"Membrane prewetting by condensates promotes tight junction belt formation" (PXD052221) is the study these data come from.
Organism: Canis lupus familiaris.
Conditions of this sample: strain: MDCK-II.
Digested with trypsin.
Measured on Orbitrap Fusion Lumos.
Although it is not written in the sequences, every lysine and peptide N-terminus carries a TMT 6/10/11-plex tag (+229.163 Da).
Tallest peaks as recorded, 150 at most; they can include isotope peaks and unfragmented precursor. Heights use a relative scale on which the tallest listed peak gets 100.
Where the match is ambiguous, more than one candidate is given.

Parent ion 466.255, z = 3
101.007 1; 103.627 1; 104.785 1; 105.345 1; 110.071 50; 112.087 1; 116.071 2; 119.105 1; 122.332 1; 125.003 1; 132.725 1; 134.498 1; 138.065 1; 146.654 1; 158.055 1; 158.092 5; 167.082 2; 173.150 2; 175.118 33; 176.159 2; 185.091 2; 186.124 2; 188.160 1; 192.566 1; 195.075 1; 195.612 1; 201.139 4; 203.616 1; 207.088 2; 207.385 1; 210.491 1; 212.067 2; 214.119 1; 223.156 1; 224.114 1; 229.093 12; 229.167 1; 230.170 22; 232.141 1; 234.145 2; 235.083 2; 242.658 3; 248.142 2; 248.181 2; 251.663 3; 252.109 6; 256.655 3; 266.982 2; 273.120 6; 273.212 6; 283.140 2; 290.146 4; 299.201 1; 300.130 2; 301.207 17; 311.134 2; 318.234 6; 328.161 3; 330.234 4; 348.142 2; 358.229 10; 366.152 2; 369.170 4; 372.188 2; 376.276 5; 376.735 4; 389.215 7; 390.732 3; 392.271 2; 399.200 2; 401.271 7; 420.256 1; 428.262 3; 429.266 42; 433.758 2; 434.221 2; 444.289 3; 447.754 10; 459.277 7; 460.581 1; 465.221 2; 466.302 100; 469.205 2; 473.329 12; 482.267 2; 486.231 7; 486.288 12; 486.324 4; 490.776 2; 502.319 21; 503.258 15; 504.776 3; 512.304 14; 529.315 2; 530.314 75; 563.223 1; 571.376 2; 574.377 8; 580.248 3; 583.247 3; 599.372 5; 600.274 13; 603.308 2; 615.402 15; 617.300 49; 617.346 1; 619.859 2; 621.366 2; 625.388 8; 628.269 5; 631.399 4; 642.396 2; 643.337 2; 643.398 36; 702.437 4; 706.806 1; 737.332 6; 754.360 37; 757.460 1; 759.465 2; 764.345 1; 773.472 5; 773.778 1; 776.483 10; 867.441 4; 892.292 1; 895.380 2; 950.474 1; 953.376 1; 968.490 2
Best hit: AQTLHNNVDR
Confidence in the match: 99%
Modifications: only the fixed ones; Elemental formula: C55[13C]4H98N19[15N]O19; Backbone bonds with an ion: 9 of 9; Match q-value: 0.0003; Precursor neutral mass: 1395.743 Da
Peaks accounted for:
m/z 110.07: Imm-H
m/z 112.09: Imm-R-17
m/z 158.09: y1-17
m/z 175.12: y1
m/z 186.12: NV-28 internal
m/z 214.12: NV internal
m/z 224.11: HN-28 internal
m/z 229.09: NN internal
m/z 230.17: intact tag
m/z 252.11: HN internal
m/z 273.12: y2-17
m/z 273.21: a1
m/z 290.15: y2
m/z 301.21: b1
m/z 328.16: NNV internal
m/z 366.15: HNN internal
m/z 369.17: y6-17^2
m/z 372.19: y3-17
m/z 389.22: y3
m/z 390.73: b5^2
m/z 401.27: a2
m/z 429.27: b2
m/z 434.22: y7^2
m/z 447.75: b6^2
m/z 460.58: precursor-17^3
m/z 465.22: HNNV internal
m/z 486.23: y4-17
m/z 502.32: a3
m/z 503.26: y4
m/z 504.78: b7^2
m/z 512.30: b3-18
m/z 530.31: b3
m/z 600.27: y5-17
m/z 603.31: b9-17^2
m/z 615.40: a4
m/z 617.30: y5
m/z 625.39: b4-18
m/z 643.40: b4
m/z 737.33: y6-17
m/z 754.36: y6
m/z 867.44: y7
m/z 950.47: y8-18
m/z 968.49: y8